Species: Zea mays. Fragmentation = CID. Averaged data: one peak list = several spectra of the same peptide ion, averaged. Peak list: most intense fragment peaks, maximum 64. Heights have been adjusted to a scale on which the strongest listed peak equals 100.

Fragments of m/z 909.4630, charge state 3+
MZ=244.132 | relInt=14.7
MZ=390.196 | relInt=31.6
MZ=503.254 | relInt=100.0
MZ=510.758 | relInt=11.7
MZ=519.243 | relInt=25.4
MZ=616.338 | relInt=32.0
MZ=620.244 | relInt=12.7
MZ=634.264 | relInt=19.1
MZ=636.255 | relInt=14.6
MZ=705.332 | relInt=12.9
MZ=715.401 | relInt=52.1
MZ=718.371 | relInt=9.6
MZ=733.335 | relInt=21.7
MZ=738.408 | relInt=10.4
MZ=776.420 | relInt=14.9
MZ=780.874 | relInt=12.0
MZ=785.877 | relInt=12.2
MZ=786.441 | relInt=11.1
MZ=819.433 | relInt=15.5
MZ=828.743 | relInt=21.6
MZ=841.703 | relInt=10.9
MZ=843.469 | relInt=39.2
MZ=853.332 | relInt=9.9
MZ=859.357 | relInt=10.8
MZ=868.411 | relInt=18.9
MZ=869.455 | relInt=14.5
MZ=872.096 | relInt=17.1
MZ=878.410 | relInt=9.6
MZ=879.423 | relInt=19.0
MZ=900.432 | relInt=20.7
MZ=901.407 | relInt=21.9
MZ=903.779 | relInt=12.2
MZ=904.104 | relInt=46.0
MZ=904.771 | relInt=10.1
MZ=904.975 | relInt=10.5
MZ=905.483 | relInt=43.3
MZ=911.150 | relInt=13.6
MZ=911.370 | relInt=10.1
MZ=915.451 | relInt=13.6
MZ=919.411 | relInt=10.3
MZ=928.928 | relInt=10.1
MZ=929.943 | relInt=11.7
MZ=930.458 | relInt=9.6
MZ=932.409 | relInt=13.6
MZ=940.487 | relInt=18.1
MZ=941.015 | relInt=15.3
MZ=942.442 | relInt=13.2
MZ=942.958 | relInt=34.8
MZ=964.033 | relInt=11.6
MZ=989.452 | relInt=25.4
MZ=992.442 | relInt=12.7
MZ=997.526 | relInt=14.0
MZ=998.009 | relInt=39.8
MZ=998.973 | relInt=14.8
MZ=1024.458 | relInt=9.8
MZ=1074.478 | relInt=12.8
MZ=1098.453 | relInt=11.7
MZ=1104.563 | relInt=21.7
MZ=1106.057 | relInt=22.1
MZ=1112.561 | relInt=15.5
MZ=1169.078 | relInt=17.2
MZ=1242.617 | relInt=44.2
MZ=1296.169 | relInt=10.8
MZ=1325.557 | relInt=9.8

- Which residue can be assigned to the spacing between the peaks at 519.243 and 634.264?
  The gap comes to 115.021. The residue that fits is aspartate (D), residue mass 115.027.

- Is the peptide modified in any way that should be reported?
  No, nothing to report.

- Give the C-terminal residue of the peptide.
  R, that is, arginine.

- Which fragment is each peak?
  244.132	internal AAT
390.196	b3
503.254	y5
519.243	b4
616.338	y6
634.264	b5
705.332	a6
715.401	y7
733.335	b6
786.441	y8
828.743	y24³⁺
843.469	y9
869.455	y17²⁺
878.410	b16²⁺
901.407	b8-NH3
903.779	precursor-NH3³⁺
904.975	y18²⁺
940.487	y19²⁺
942.442	b17²⁺
989.452	b9
997.526	y20²⁺
1104.563	y22²⁺
1112.561	b21²⁺
1169.078	y23²⁺
1242.617	y24²⁺

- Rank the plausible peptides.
  IEFEDVNAATSVHQTLQGAVIPSSGR, very strong, 99%